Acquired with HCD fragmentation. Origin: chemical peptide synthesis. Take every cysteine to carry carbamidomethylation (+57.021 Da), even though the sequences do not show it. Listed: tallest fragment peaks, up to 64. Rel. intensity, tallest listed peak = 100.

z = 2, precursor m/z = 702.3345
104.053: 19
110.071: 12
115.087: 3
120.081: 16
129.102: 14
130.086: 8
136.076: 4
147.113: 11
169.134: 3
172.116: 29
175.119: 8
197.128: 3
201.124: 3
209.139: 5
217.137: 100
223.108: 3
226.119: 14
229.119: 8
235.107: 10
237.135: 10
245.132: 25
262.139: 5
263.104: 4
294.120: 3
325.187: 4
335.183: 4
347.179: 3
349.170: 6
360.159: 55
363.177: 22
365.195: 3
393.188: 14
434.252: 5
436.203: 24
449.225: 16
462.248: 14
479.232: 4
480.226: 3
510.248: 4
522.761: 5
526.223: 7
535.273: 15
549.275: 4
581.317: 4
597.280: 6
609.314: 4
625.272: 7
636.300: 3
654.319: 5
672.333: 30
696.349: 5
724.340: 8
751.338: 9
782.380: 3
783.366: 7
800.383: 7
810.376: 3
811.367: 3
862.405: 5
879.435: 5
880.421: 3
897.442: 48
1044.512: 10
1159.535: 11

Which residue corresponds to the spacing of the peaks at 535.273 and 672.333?
Gap: 137.060 | Match: histidine (H) | Residue mass: 137.059

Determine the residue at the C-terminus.
Lysine (K)

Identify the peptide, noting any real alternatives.
  MLDFPQHVSSDK - almost certain

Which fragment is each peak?
104.05 [imm M] | 110.07 [imm H] | 120.08 [imm F] | 129.10 [y1-H2O] | 130.09 [y1-NH3] | 147.11 [y1] | 201.12 [internal-LD-CO] | 209.14 [internal-HV-CO] | 217.14 [a2] | 226.12 [internal-PQ] | 229.12 [internal-LD] | 235.11 [internal-DF-CO] | 237.14 [internal-HV] | 245.13 [b2] | 262.14 [y2] | 263.10 [internal-DF] | 349.17 [y3] | 360.16 [b3] | 363.18 [internal-PQH] | 365.20 [internal-QHV] | 436.20 [y4] | 449.23 [y8²⁺] | 462.25 [internal-PQHV] | 510.25 [internal-FPQH] | 522.76 [y9²⁺] | 535.27 [y5] | 549.28 [internal-PQHVS] | 654.32 [y6-H2O] | 672.33 [y6] | 782.38 [y7-H2O] | 783.37 [y7-NH3] | 800.38 [y7] | 879.44 [y8-H2O] | 880.42 [y8-NH3] | 897.44 [y8] | 1044.51 [y9] | 1159.54 [y10]

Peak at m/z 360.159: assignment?
The peak at m/z 360.159 belongs to b3, i.e. the first 3 residues (MLD), charge 1+.

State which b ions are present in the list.
b2 and b3.